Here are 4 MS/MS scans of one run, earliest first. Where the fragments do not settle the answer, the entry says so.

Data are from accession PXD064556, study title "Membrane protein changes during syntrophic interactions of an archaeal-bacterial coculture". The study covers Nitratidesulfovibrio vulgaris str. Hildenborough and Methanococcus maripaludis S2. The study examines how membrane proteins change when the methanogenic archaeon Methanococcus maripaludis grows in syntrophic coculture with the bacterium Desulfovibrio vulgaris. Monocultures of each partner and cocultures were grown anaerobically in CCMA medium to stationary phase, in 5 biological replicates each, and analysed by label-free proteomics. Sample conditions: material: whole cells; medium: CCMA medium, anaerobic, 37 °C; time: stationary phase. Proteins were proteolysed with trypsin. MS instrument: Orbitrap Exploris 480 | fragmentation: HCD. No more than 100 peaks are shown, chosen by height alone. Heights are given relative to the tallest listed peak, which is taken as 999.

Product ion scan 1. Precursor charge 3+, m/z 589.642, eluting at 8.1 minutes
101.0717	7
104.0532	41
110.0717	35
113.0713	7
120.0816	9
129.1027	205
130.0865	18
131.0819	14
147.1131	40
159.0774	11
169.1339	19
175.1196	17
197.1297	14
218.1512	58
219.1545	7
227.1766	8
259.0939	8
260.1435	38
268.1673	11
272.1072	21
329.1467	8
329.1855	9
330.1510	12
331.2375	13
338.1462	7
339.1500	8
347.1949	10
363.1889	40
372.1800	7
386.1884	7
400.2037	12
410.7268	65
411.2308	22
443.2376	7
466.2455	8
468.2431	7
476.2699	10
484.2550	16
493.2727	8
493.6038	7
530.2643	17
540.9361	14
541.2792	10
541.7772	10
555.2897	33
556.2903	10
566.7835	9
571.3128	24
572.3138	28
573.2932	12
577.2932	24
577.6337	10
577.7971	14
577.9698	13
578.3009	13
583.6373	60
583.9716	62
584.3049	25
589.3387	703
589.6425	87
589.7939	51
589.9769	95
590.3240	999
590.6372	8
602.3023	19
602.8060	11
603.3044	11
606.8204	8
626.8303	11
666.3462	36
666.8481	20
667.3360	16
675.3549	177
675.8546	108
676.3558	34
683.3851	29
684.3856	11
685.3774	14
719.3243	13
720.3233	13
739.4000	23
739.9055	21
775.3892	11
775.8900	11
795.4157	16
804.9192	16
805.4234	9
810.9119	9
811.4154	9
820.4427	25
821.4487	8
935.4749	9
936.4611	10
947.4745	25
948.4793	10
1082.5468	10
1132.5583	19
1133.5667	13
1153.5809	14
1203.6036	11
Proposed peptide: GTMKPVAFDHKAHEAK
Certainty: 99%
Not ruled out: none in contention
Mods: none; Molecular formula: C78H123N23O22S; From protein: High-molecular-weight cytochrome c (hmcA, P24092); Observed mass: 1765.904 Da; Residues the ladder does not order: G1-T2
Assigned peaks: Imm-M (104.0532); Imm-H (110.0717); Imm-F (120.0816); y1-H2O (129.1027); y1-NH3 (130.0865); a2 (131.0819); y1 (147.1131); b2 (159.0774); int. PV-CO (169.1339); int. PV (197.1297); y2 (218.1512); y2 13C (219.1545); int. MK (260.1435); int. PVA (268.1673); b3-H2O (272.1072); y3-H2O (329.1855); int. AHE (338.1462); y3 (347.1949); b4-H2O (400.2037); y7²⁺ (410.7268); y7²⁺ 13C (411.2308); y4-H2O (466.2455); y8²⁺ (468.2431); y4 (484.2550); y13³⁺ (493.2727); y13³⁺ 13C (493.6038); int. PVAFD (530.2643); y9²⁺ (541.7772); y5 (555.2897); y5 13C (556.2903); y10²⁺ (577.2932); y10²⁺ 13C (577.7971); y10²⁺ 13C2 (578.3009); parent-H2O³⁺ (583.6373); parent-H2O³⁺ 13C (583.9716); parent-H2O³⁺ 13C2 (584.3049); parent³⁺ (589.6425); parent³⁺ 13C (589.9769); b11²⁺ (606.8204); y11²⁺ (626.8303); y12-H2O²⁺ (666.3462); y12-H2O²⁺ 13C (666.8481); y12²⁺ (675.3549); y12²⁺ 13C (675.8546); y12²⁺ 13C2 (676.3558); y6 (683.3851); y6 13C (684.3856); b7 (685.3774); y13²⁺ (739.4000); y13²⁺ 13C (739.9055); b14²⁺ (775.3892); b14²⁺ 13C (775.8900); y14²⁺ (804.9192); y14²⁺ 13C (805.4234); b15²⁺ (810.9119); b15²⁺ 13C (811.4154); y7 (820.4427); y7 13C (821.4487); y8 (935.4749); b9 (947.4745); b9 13C (948.4793); y9 (1082.5468); y10 (1153.5809)

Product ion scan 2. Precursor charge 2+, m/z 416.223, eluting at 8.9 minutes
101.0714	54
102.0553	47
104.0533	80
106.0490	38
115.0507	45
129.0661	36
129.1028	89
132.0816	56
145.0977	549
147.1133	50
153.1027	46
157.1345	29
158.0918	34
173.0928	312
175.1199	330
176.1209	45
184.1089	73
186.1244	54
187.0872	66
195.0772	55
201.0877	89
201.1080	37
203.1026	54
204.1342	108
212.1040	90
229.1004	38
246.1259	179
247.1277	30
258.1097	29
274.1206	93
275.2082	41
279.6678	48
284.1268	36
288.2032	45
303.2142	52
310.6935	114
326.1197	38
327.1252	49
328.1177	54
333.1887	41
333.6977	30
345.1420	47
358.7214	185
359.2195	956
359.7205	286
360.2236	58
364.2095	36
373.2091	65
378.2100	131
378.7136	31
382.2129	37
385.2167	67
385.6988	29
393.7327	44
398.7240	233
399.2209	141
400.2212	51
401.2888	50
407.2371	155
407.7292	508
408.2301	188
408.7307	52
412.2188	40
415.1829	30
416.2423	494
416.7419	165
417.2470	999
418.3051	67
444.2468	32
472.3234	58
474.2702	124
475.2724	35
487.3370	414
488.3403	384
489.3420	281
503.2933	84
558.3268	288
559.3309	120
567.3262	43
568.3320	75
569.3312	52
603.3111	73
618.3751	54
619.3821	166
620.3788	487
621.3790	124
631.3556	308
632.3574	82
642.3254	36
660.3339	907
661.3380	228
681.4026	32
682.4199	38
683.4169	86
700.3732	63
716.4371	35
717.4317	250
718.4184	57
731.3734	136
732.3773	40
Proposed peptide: AEGAGLASR
Certainty: 65%
Not ruled out: none in contention
Observed mass: 830.431 Da
Assigned peaks: Imm-E (102.0553); y1-NH3 (158.0918); a2 (173.0928); y1 (175.1199); y1 13C (176.1209); b2 (201.0877); b3 (258.1097); y3 (333.1887); y5 (503.2933); y7 (631.3556); y7 13C (632.3574)

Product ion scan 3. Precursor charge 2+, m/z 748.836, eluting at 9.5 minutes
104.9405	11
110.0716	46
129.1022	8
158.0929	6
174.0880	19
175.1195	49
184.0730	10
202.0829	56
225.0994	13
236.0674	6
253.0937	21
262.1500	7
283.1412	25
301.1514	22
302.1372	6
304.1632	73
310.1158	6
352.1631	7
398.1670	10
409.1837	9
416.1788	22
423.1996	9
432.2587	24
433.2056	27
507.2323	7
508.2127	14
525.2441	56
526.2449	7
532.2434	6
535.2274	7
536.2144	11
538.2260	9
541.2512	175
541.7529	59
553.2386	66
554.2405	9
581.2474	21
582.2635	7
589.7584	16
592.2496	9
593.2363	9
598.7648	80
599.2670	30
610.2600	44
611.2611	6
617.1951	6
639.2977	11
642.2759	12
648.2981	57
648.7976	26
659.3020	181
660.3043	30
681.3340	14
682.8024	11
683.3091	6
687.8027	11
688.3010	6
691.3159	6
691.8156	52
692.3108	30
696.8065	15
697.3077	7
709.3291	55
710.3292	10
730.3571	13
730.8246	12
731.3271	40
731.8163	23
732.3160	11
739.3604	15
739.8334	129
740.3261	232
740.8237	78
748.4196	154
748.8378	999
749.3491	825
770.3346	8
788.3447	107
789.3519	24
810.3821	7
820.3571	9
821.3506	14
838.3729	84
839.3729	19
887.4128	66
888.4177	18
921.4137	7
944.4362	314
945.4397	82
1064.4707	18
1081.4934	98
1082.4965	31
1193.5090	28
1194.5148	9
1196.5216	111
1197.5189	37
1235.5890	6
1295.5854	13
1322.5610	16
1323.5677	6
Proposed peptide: NSVDHGVEPEEER
Certainty: 99%
Not ruled out: none in contention
Mods: none; Molecular formula: C60H93N19O26; From protein: Chemotaxis protein CheA (cheA-3, Q72AC5); Observed mass: 1495.657 Da; Residues the ladder does not order: P9-E10
Assigned peaks: Imm-H (110.0716); y1-NH3 (158.0929); a2 (174.0880); y1 (175.1195); b2-H2O (184.0730); b2 (202.0829); int. DH-CO (225.0994); int. DH (253.0937); b3-H2O (283.1412); b3 (301.1514); int. SVD (302.1372); y2 (304.1632); int. DHG (310.1158); int. VDH (352.1631); b4-H2O (398.1670); int. VDHG (409.1837); b4 (416.1788); int. HGVE (423.1996); y3 (433.2056); a5 (525.2441); a5 13C (526.2449); y9-H2O²⁺ (532.2434); b5-H2O (535.2274); b5-NH3 (536.2144); y9²⁺ (541.2512); y9²⁺ 13C (541.7529); b5 (553.2386); b5 13C (554.2405); a6 (582.2635); y10-H2O²⁺ (589.7584); b6-H2O (592.2496); b6-NH3 (593.2363); y10²⁺ (598.7648); y10²⁺ 13C (599.2670); b6 (610.2600); b6 13C (611.2611); y11-H2O²⁺ (639.2977); y5-NH3 (642.2759); y11²⁺ (648.2981); y11²⁺ 13C (648.7976); y5 (659.3020); y5 13C (660.3043); a7 (681.3340); b7-H2O (691.3159); y12²⁺ (691.8156); y12²⁺ 13C (692.3108); b7 (709.3291); b7 13C (710.3292); parent-H2O²⁺ (739.8334); parent-NH3²⁺ (740.3261); parent-NH3²⁺ 13C (740.8237); parent²⁺ (748.8378); y6-H2O (770.3346); y6 (788.3447); y6 13C (789.3519); a8 (810.3821); b8-H2O (820.3571); b8-NH3 (821.3506); b8 (838.3729); b8 13C (839.3729); y7 (887.4128); y7 13C (888.4177); y8 (944.4362); y8 13C (945.4397); b10 (1064.4707); y9 (1081.4934); y9 13C (1082.4965); b11 (1193.5090); b11 13C (1194.5148); y10 (1196.5216); y10 13C (1197.5189); y11 (1295.5854); b12 (1322.5610); b12 13C (1323.5677)

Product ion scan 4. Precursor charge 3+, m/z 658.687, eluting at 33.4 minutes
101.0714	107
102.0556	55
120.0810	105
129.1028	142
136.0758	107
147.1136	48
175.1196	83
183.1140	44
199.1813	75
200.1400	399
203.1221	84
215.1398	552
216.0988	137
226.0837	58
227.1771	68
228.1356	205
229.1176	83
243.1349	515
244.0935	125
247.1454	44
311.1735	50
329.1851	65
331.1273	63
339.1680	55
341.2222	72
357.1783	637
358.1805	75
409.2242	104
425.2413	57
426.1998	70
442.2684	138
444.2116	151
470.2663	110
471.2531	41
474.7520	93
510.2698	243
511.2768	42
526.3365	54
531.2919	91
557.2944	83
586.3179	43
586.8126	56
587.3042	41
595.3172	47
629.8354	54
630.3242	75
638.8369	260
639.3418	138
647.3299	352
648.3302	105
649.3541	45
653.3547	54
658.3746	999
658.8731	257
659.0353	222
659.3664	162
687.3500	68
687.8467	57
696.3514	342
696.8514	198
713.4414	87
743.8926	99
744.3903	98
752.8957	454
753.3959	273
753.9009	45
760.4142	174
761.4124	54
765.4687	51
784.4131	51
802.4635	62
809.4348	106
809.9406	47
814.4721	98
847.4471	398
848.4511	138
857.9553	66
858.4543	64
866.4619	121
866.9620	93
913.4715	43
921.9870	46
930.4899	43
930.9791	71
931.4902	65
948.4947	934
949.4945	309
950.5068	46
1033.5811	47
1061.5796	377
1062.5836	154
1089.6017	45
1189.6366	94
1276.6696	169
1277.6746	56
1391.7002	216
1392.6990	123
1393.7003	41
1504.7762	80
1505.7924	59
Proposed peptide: IENILDSQITSLHTSFR
Certainty: 99%
Not ruled out: none in contention
Mods: none; Molecular formula: C86H140N24O29; From protein: Arginine decarboxylase (speA, Q72F01); Observed mass: 1973.039 Da; Residues the ladder does not order: S15-F16
Assigned peaks: Imm-Q (101.0714); Imm-E (102.0556); Imm-F (120.0810); y1 (175.1196); int. IL-CO (199.1813); int. NI-CO (200.1400); a2 (215.1398); int. SQ (216.0988); int. EN-H2O (226.0837); int. IL (227.1771); int. NI (228.1356); int. LD (229.1176); b2 (243.1349); int. EN (244.0935); a3 (329.1851); int. DSQ (331.1273); b3-H2O (339.1680); int. NIL (341.2222); b3 (357.1783); b3 13C (358.1805); y3 (409.2242); a4 (442.2684); int. LDSQ (444.2116); b4 (470.2663); y8²⁺ (474.7520); y4 (510.2698); y4 13C (511.2768); y9²⁺ (531.2919); y10-H2O²⁺ (586.3179); y10-NH3²⁺ (586.8126); y10²⁺ (595.3172); y11-H2O²⁺ (629.8354); y11-NH3²⁺ (630.3242); y11²⁺ (638.8369); y11²⁺ 13C (639.3418); y5 (647.3299); y5 13C (648.3302); y12-H2O²⁺ (687.3500); y12-H2O²⁺ 13C (687.8467); y12²⁺ (696.3514); y12²⁺ 13C (696.8514); y13-H2O²⁺ (743.8926); y13-H2O²⁺ 13C (744.3903); y13²⁺ (752.8957); y13²⁺ 13C (753.3959); y13²⁺ 13C2 (753.9009); y6 (760.4142); y6 13C (761.4124); y14²⁺ (809.4348); y14²⁺ 13C (809.9406); y7 (847.4471); y7 13C (848.4511); y15-NH3²⁺ (857.9553); y15-NH3²⁺ 13C (858.4543); y15²⁺ (866.4619); y15²⁺ 13C (866.9620); b8 (913.4715); y16-H2O²⁺ (921.9870); y8-H2O (930.4899); y16²⁺ (930.9791); y8 (948.4947); y8 13C (949.4945); y9 (1061.5796); y9 13C (1062.5836); y10 (1189.6366); y11 (1276.6696); y11 13C (1277.6746); y12 (1391.7002); y12 13C (1392.6990); y12 13C2 (1393.7003); y13 (1504.7762); y13 13C (1505.7924)